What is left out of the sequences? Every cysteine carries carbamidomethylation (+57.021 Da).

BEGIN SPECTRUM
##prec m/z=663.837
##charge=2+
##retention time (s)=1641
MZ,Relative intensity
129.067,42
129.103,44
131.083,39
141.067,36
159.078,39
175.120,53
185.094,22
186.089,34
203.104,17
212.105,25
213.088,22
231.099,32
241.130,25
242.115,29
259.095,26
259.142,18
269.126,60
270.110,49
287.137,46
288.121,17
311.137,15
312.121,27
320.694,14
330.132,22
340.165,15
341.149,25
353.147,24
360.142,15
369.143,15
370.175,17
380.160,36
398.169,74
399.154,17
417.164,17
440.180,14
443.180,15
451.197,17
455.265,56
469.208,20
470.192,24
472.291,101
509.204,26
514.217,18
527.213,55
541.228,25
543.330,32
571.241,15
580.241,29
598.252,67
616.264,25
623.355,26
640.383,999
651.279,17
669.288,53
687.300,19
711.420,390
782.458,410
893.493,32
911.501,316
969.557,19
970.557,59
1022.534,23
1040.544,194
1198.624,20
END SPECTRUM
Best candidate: GAGTEEAAPAPSLR (prob. 99%)
PTMs: none
Elemental formula: C55H91N17O21
Calculated monoisotopic mass: 1325.6575 Da
Intensity explained: 86%
Backbone bonds with an ion: 10 of 13
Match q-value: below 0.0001
Organism: Trichoplusia ni
Neutral mass: 1325.659 Da
Order taken from the database: G1-A2, P11-L13
What each peak is:
m/z 129.067: b2+
m/z 131.083: GT-CO internal
m/z 141.067: GT-H2O internal
m/z 159.078: GT internal
m/z 175.120: y1+
m/z 185.094: PS internal
m/z 186.089: b3+
m/z 203.104: TE-CO internal
m/z 213.088: TE-H2O internal
m/z 231.099: TE internal
m/z 259.095: EE internal
m/z 259.142: a4+
m/z 269.126: b4-H2O+
m/z 270.110: GTE-H2O internal
m/z 287.137: b4+
m/z 288.121: GTE internal
m/z 312.121: EEA-H2O internal
m/z 330.132: EEA internal
m/z 360.142: TEE internal
m/z 398.169: b5-H2O+
m/z 417.164: GTEE internal
m/z 455.265: y4-NH3+
m/z 472.291: y4+
m/z 527.213: b6-H2O+
m/z 543.330: y5+
m/z 598.252: b7-H2O+
m/z 616.264: b7+
m/z 623.355: y6-NH3+
m/z 640.383: y6+
m/z 669.288: b8-H2O+
m/z 687.300: b8+
m/z 711.420: y7+
m/z 782.458: y8+
m/z 893.493: y9-H2O+
m/z 911.501: y9+
m/z 1022.534: y10-H2O+
m/z 1040.544: y10+
m/z 1198.624: y12+

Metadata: The sample derives from Trichoplusia ni. Recorded for this sample: strain: High Five cells; material: purified recombinant human UBR4/KCMF1/CALM1 complex with copurified insect proteins; extract: HisTrap affinity and size-exclusion purification. The enzyme used for digestion was trypsin. The instrument in this experiment was Orbitrap Exploris 480; ions were fragmented by HCD.